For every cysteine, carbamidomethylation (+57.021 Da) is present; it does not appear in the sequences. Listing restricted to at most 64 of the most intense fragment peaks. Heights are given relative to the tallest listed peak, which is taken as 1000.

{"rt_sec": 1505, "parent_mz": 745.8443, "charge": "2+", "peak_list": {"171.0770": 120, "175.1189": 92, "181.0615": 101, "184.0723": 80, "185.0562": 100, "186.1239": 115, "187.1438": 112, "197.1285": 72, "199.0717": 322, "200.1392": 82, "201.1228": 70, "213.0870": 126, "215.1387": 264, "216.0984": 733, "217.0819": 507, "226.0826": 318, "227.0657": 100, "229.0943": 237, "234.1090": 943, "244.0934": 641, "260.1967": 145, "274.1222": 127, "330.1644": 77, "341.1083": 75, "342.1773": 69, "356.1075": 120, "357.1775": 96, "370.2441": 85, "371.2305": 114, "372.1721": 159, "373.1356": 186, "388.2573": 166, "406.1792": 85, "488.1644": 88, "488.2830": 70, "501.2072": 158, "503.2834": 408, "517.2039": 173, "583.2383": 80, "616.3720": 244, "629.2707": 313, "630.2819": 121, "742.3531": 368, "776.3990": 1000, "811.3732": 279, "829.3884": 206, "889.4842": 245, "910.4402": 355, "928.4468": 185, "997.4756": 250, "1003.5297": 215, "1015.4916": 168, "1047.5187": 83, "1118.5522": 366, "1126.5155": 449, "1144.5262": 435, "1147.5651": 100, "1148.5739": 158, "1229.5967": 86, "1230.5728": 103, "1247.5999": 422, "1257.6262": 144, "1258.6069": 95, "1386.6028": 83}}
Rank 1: NEEDNICIDQIK
Est. probability: 99%
Other contenders: none close
PTMs: only the fixed ones
Elemental formula: C60H99N17O25S
Explained intensity: 43%
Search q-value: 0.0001
Measured neutral mass: 1489.674 Da
Residues the ladder does not order: N1-E2, I11-K12
Ion assignments:
a2: 216.0984
b2-H2O: 226.0826
b2-NH3: 227.0657
b2: 244.0934
y2: 260.1967
internal-IC: 274.1222
b3-NH3: 356.1075
internal-IDQ: 357.1775
y3-H2O: 370.2441
y3-NH3: 371.2305
b3: 373.1356
y3: 388.2573
b4: 488.1644
y4: 503.2834
y5: 616.3720
y6: 776.3990
y7: 889.4842
y8: 1003.5297
y9: 1118.5522
y10-H2O: 1229.5967
y10-NH3: 1230.5728
y10: 1247.5999

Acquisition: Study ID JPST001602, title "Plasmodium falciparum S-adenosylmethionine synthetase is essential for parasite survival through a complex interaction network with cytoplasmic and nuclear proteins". Recorded for this sample: organism: Plasmodium falciparum; strain: NF54; extract: streptavidin pull-down of biotinylated proteins; method: nanoLC-MS/MS Orbitrap Exploris 480 DDA positive mode. Protease for the digest: trypsin. Fragmentation was done with HCD.